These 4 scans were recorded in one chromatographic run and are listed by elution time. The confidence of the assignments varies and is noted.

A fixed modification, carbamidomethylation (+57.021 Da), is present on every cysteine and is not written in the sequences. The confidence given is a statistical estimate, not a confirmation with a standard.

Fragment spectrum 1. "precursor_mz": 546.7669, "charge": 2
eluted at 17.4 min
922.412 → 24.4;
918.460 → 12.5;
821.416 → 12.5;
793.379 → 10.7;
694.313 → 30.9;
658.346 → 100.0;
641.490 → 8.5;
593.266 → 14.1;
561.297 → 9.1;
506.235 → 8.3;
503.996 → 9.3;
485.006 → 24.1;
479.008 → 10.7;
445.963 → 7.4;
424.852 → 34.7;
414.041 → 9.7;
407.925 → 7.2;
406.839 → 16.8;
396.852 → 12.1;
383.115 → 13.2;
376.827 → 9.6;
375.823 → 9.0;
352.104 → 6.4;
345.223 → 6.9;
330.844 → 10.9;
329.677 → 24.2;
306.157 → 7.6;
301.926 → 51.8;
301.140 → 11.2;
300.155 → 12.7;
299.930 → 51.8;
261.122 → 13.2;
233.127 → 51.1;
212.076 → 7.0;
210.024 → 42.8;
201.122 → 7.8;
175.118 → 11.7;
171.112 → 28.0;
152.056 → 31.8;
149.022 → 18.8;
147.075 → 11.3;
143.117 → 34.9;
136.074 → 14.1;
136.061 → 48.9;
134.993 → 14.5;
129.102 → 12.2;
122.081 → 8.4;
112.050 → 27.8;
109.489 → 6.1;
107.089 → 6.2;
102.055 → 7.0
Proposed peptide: SSPYPTDVAR
Estimated confidence: 0.95
Peaks accounted for: 136.074 = imm Y | 147.075 = a2 | 175.118 = y1 | 329.677 = y6++ | 345.223 = y3 | 561.297 = y5 | 658.346 = y6 | 821.416 = y7 | 918.460 = y8

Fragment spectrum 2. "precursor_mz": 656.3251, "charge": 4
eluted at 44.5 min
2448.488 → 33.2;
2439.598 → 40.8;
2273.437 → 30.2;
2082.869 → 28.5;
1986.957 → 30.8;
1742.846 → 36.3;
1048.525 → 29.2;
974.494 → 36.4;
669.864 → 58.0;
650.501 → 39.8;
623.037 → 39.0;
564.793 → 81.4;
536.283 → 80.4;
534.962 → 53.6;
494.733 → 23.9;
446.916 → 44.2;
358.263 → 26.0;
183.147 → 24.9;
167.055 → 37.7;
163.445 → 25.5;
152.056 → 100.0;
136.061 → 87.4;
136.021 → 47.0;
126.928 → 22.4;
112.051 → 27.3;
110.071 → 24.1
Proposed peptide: no peptide assigned

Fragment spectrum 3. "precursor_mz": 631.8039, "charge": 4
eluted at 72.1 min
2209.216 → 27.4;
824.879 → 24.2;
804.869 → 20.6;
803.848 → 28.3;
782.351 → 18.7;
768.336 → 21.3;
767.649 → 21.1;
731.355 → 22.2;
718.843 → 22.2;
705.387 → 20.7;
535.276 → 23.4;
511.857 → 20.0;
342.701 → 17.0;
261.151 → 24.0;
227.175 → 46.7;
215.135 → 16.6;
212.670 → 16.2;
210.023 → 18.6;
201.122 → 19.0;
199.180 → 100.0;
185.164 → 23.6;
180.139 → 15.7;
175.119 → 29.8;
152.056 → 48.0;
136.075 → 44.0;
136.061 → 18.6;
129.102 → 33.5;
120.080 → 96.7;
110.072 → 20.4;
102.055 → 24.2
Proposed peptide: no peptide assigned

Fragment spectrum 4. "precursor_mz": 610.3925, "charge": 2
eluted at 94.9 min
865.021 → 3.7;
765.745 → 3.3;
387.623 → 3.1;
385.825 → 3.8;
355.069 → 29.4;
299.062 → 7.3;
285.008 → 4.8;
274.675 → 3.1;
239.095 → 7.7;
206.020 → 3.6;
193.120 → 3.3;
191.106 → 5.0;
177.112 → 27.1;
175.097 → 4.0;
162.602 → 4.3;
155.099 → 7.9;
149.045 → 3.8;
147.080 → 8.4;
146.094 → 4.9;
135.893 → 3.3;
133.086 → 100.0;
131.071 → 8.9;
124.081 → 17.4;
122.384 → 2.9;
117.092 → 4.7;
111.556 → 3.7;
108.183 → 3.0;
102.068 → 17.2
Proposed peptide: not identified

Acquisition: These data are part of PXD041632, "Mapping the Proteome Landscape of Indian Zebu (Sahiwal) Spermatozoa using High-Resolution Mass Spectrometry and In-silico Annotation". Sample: Bos taurus. Sample conditions: strain: Sahiwal; material: spermatozoa. The peptides result from digestion with trypsin. Run on maXis.